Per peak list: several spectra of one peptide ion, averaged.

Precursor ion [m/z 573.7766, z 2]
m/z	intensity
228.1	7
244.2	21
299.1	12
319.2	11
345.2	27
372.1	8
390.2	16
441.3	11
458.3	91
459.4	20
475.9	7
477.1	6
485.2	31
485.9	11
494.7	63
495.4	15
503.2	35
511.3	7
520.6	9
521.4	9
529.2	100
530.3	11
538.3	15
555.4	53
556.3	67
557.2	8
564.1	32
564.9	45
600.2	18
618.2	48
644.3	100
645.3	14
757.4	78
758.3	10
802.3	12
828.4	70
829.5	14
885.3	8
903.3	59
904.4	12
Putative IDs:
1. TGC[Carbamidomethyl]ALDPSTPK, 99%
Modified residues: carbamidomethylation on C3
Chemical formula: C47H79N13O18S
Calculated monoisotopic mass: 1145.5387 Da
Share of listed intensity explained: 70%
Bond coverage: 7 of 10
Protein: Uncharacterized membrane protein C6F6.13c (SPAC607.08c, Q9US10)
Residues: 70-80
Organism: Schizosaccharomyces pombe
Peak annotations: y2 = 244.2 | b3 = 319.2 | y3 = 345.2 | b4-H2O = 372.1 | b4 = 390.2 | b5-H2O = 485.2 | y9-H2O 2+ = 485.9 | y9 2+ = 494.7 | b5 = 503.2 | y5-H2O = 511.3 | y5 = 529.2 | y5 isotope = 530.3 | prec-H2O 2+ = 564.9 | b6-H2O = 600.2 | b6 = 618.2 | y6 = 644.3 | y6 isotope = 645.3 | y7 = 757.4 | y7 isotope = 758.3 | b8 = 802.3 | y8 = 828.4 | y8 isotope = 829.5 | b9-H2O = 885.3 | b9 = 903.3 | b9 isotope = 904.4

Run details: Sampled organism(s): Schizosaccharomyces pombe. The spectra were recorded with CID fragmentation. MS2 resolution: low (0.5 m/z tolerance).